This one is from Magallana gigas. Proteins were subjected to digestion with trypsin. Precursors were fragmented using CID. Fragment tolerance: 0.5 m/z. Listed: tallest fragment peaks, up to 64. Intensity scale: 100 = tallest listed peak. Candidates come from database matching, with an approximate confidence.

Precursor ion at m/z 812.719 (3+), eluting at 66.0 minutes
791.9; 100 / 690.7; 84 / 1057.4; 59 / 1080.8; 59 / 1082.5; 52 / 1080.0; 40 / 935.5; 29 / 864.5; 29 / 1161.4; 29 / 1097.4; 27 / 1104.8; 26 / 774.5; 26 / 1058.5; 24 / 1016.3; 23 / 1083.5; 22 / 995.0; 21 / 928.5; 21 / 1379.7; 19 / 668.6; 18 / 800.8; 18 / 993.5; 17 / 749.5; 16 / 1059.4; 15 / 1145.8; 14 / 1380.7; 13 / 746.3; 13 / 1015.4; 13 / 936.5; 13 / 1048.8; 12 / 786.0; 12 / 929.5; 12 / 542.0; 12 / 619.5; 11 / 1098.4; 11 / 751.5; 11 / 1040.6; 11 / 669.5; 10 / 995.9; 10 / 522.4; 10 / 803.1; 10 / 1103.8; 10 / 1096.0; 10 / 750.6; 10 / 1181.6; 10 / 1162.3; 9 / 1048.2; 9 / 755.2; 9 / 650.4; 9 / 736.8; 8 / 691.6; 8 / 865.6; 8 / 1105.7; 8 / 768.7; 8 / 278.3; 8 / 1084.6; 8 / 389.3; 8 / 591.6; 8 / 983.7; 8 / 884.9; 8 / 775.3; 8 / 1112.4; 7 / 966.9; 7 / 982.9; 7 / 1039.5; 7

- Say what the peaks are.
  278.3  y_2
389.3  y_3-H2O
522.4  y_4
591.6  y_10 2+
619.5  b_11-H2O 2+
650.4  y_5
690.7  y_12 2+
749.5  y_6
750.6  y_6 M+1
751.5  b_13 2+
755.2  y_13 2+
864.5  y_7
865.6  y_7 M+1
928.5  b_8
929.5  b_8 M+1
935.5  y_8
936.5  y_8 M+1
966.9  y_16 2+
995.0  y_17 2+
1015.4  b_18 2+
1039.5  b_9-H2O
1057.4  b_9
1058.5  b_9 M+1
1080.0  b_19 2+
1082.5  y_9
1083.5  y_9 M+1
1145.8  b_20 2+
1181.6  y_10
1379.7  y_12
1380.7  y_12 M+1

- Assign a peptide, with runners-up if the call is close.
  M[+15.9949]GDKGYFIEPTVFADVKDEMK
Reliability: almost certain
Runners-up: nothing close

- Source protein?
  aldehyde dehydrogenase (NAD(+)) (CGI_10012671, K1QNT7), residues 393 to 413; number of other genes with the same peptide: 2.

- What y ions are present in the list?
  y2, y4, y5, y6, y7, y8, y9, y10, y12, y13, y16 and y17.

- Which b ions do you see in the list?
  b8, b9, b13, b18, b19 and b20.